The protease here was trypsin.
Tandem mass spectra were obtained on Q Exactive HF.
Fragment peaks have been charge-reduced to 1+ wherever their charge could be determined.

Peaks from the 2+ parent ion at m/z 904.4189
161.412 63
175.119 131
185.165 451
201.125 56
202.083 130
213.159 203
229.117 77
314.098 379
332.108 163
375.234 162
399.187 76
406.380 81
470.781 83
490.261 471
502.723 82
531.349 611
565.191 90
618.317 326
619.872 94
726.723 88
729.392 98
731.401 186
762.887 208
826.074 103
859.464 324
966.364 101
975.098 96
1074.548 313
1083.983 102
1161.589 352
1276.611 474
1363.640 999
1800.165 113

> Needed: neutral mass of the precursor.
Computed: 1806.823 Da. Method: (m/z − 1.00728) × 2.

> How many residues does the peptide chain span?
16 residues.

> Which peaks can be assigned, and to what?
y12: 1363.640
y11: 1276.611
y4: 490.261
b3-H2O: 314.098
y10: 1161.589
y5: 618.317
y7: 859.464
y9: 1074.548
y6: 731.401
b3: 332.108
y3: 375.234
y1: 175.119
int(SL): 201.125

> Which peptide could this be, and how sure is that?
EDSLSDSSQQLQDSLR
Estimated probability: 99%

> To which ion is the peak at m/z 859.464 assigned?
The peak at m/z 859.464 is the ion y7, which here means the last 7 residues (QLQDSLR), charge 1+.

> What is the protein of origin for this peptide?
ELKS/Rab6-interacting/CAST family member 1 (Erc1, Q99MI1), residues 822 to 837.

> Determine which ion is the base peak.
m/z 1363.640 is assigned as y12, that is, the last 12 residues (SDSSQQLQDSLR), charge 1+.

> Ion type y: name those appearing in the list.
y1, y3, y4, y5, y6, y7, y9, y10, y11 and y12.